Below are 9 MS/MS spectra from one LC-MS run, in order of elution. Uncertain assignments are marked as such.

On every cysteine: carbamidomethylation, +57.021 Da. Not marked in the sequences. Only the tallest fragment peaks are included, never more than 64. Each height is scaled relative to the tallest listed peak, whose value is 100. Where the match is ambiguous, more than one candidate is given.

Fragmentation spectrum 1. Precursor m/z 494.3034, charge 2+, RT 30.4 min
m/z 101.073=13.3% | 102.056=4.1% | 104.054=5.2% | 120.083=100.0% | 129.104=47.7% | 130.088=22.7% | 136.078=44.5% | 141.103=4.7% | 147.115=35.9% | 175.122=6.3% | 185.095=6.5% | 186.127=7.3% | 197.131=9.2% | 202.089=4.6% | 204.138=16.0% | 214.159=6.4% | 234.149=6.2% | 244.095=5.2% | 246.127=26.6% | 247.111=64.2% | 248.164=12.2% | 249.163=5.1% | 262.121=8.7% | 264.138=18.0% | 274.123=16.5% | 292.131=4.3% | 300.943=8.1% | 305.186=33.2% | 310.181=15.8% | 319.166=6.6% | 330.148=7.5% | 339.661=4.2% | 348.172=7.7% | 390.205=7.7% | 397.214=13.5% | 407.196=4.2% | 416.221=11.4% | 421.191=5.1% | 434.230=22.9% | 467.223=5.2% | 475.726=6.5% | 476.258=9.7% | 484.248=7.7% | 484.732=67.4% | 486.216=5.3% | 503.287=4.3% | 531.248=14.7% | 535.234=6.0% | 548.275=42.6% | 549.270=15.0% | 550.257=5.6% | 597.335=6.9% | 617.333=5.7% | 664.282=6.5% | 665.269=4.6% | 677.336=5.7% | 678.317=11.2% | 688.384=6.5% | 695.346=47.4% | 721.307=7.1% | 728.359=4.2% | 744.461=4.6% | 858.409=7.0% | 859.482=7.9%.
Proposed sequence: KLVKEADGK (confidence 80%) / none of these (confidence 20%)
Peaks accounted for: 147.12 [y(1)], 204.14 [y(2)], 319.17 [y(3)], 390.21 [y(4)], 129.10 [y(1)-H2O], 130.09 [y(1)-NH3], 186.13 [y(2)-H2O], 102.06 [immonium E]
Further peaks fit a co-eluting peptide: QYFNEGTK [z=2] - 248.16 [y(2)], 292.13 [b(2)], 305.19 [y(3)], 434.23 [y(4)], 548.28 [y(5)], 695.35 [y(6)], 858.41 [y(7)]

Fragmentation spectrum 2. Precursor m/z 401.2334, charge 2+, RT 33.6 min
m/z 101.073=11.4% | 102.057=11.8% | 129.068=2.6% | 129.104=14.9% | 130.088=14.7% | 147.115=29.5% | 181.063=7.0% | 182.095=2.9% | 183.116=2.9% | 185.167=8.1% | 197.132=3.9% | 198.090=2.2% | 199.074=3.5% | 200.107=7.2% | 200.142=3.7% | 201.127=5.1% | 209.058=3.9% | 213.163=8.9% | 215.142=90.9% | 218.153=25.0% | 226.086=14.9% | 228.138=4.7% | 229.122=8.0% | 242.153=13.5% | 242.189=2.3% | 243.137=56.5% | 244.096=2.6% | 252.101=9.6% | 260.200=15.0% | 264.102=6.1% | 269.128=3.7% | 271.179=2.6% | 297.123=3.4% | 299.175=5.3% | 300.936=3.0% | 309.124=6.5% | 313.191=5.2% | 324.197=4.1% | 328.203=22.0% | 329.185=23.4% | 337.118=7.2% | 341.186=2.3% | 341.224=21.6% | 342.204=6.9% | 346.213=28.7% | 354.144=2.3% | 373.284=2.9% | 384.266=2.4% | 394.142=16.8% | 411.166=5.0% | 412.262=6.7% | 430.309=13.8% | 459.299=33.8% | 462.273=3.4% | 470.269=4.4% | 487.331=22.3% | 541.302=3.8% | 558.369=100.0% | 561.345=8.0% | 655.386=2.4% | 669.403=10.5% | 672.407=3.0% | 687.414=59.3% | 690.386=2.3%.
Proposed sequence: ENAGGLLK (confidence 99%)
Peaks accounted for: 147.12 [y(1)], 260.20 [y(2)], 373.28 [y(3)], 430.31 [y(4)], 487.33 [y(5)], 558.37 [y(6)], 672.41 [y(7)], 244.10 [b(2)], 129.10 [y(1)-H2O], 130.09 [y(1)-NH3], 242.19 [y(2)-H2O], 655.39 [y(7)-NH3], 226.09 [b(2)-H2O], 297.12 [b(3)-H2O], 354.14 [b(4)-H2O], 411.17 [b(5)-H2O], 102.06 [a(1)], 228.14 [GGL internal], 299.18 [AGGL internal], 341.22 [GGLL internal]

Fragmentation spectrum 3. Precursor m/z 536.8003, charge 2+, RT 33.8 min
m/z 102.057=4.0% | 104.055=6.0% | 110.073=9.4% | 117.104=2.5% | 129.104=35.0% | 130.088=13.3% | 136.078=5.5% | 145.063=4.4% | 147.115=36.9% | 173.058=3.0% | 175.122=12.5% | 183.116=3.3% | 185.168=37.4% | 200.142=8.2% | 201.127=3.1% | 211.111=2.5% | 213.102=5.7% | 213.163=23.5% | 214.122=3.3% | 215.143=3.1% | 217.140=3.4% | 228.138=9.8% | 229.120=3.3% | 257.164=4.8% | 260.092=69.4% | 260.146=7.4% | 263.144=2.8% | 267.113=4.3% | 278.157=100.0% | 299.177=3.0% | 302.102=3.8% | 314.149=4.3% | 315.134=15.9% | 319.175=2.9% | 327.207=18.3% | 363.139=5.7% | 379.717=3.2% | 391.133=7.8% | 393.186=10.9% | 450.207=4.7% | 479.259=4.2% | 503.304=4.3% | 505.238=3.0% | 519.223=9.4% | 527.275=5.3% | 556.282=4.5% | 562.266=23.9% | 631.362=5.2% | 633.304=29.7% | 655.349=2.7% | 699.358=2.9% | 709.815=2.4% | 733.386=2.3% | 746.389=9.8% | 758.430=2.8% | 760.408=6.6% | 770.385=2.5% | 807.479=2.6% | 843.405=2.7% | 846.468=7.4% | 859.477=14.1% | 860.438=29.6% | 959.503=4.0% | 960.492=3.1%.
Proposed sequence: unidentified

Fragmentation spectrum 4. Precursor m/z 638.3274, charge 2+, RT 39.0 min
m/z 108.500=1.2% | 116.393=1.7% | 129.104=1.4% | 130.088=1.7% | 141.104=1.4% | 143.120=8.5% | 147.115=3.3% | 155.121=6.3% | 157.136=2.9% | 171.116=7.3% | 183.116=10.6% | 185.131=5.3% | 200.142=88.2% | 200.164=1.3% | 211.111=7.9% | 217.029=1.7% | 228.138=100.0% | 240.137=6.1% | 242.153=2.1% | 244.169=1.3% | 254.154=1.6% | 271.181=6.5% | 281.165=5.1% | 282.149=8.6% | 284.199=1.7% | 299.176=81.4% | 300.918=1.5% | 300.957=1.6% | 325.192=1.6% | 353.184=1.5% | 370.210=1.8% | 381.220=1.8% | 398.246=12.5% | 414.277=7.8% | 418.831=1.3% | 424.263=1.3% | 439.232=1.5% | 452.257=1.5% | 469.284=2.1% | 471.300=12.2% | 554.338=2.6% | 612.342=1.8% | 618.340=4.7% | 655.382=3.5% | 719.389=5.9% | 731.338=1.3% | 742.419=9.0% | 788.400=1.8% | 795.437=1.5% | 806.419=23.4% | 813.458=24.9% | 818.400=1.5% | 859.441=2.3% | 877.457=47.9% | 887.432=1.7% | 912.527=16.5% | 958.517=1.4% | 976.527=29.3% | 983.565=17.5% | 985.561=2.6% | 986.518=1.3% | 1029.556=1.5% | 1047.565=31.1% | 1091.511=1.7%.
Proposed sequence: no confident match

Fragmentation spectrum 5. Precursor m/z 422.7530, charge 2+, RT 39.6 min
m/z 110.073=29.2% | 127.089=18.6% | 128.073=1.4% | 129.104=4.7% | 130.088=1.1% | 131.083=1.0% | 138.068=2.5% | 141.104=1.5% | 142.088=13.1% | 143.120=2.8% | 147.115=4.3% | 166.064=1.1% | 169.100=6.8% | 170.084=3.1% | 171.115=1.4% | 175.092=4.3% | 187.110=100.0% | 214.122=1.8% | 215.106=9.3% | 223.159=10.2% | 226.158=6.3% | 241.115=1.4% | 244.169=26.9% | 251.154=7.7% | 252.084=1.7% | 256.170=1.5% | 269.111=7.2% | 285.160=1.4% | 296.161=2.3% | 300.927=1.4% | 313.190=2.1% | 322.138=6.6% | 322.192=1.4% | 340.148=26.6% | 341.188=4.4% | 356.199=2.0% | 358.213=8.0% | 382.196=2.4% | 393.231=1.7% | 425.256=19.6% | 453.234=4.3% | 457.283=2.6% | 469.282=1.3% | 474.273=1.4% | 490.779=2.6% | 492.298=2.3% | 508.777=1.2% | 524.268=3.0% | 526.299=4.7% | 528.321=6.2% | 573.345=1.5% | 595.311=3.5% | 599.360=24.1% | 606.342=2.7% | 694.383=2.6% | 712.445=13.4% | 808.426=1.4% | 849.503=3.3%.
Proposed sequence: MLQLNPK via the M+1 peak (confidence 75%) / none of these (confidence 25%)
Peaks accounted for: 147.12 [y(1)], 244.17 [y(2)], 358.21 [y(3)], 599.36 [y(5)], 712.45 [y(6)], 129.10 [y(1)-H2O], 130.09 [y(1)-NH3], 226.16 [y(2)-H2O], 341.19 [y(3)-NH3]

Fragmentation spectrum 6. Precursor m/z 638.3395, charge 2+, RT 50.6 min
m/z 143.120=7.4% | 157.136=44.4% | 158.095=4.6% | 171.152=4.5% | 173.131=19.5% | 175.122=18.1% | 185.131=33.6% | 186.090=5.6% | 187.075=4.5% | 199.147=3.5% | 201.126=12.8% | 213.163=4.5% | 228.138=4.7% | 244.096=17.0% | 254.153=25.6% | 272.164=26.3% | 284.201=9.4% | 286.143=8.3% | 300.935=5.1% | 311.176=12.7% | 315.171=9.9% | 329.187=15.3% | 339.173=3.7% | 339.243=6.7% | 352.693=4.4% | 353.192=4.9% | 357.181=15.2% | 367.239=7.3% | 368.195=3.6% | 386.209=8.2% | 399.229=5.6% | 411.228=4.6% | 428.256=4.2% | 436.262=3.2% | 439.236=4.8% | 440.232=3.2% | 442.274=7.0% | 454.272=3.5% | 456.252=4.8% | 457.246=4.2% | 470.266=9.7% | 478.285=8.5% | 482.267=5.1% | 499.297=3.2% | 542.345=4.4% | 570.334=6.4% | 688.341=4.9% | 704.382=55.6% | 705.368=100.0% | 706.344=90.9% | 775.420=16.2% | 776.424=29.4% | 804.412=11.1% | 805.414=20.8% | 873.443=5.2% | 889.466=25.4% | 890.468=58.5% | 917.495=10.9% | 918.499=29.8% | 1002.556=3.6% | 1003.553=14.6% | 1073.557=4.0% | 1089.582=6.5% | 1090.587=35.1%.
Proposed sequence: none found

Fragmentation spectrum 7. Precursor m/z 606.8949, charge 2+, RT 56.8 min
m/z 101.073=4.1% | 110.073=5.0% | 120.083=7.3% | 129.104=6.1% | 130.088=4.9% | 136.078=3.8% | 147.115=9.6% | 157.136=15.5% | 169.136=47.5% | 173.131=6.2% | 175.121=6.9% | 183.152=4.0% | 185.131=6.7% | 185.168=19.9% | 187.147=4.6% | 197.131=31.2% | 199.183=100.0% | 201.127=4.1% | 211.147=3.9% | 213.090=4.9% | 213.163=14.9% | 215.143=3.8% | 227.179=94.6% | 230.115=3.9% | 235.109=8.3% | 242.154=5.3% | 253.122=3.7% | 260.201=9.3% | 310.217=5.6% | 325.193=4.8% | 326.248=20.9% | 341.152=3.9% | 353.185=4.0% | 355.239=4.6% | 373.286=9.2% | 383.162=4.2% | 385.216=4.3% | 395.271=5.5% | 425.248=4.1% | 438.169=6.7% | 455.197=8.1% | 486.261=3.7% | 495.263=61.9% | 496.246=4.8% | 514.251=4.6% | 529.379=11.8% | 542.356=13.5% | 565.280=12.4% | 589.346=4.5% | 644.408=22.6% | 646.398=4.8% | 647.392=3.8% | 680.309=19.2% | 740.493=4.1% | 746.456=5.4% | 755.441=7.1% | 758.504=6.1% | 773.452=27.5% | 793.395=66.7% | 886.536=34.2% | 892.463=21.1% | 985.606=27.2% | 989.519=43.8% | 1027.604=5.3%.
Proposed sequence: unassigned

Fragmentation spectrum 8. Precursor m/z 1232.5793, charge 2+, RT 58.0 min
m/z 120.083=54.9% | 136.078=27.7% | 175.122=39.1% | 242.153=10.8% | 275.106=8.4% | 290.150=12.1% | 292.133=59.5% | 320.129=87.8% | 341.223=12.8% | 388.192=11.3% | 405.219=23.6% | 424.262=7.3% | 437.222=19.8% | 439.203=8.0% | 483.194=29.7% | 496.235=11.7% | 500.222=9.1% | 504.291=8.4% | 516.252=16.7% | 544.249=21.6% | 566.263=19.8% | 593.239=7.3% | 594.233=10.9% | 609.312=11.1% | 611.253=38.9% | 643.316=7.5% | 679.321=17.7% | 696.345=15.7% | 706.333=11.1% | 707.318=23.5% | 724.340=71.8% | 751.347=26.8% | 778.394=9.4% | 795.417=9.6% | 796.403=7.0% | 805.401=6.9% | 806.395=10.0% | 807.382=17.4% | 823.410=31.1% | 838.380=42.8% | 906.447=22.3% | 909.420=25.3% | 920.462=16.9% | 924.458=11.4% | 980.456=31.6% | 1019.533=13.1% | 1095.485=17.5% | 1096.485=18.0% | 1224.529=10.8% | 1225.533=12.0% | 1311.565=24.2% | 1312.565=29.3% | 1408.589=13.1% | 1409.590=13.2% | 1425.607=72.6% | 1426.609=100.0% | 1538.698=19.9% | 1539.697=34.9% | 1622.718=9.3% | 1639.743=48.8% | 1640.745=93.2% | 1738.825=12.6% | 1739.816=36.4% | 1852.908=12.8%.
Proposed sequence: none found

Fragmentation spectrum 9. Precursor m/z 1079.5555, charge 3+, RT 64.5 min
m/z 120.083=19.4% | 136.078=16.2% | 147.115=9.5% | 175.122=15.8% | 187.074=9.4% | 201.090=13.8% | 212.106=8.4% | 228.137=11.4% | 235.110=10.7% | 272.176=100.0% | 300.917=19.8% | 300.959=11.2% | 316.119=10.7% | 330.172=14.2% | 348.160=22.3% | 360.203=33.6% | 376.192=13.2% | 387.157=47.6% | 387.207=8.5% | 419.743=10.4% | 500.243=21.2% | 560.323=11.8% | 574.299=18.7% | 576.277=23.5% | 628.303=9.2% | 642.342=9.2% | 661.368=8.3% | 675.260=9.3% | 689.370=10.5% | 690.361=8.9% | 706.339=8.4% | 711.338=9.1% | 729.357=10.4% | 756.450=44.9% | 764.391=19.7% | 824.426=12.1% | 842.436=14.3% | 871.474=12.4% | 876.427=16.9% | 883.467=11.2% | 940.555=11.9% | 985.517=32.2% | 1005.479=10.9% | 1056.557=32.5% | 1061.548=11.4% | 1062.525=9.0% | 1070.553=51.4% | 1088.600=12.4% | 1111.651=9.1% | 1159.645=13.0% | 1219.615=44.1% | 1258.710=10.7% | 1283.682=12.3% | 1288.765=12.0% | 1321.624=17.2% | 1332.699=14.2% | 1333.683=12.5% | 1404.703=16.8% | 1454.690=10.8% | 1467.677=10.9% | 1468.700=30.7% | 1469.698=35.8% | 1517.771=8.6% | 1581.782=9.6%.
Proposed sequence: DAEAIQTIYNDAVLNTTAIYANDPVTVANR (confidence 99%)
Peaks accounted for: 175.12 [y(1)], 360.20 [y(3)], 560.32 [y(5)], 756.45 [y(7)], 871.47 [y(8)], 985.52 [y(9)], 1056.56 [y(10)], 1219.62 [y(11)], 1332.70 [y(12)], 187.07 [b(2)], 316.12 [b(3)], 387.16 [b(4)], 500.24 [b(5)], 628.30 [b(6)], 729.36 [b(7)], 842.44 [b(8)], 1517.77 [b(14)], 711.34 [b(7)-H2O], 824.43 [b(8)-H2O], 136.08 [immonium Y]

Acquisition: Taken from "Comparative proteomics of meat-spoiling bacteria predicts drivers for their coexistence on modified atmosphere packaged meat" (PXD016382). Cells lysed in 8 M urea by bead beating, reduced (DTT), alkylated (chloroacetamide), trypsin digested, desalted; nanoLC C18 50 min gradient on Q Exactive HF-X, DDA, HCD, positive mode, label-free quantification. The sample: material: bacterial cells; medium: meat simulation medium; time: exponential growth phase. The proteins were cleaved with trypsin. Acquired on Q Exactive HF-X with HCD.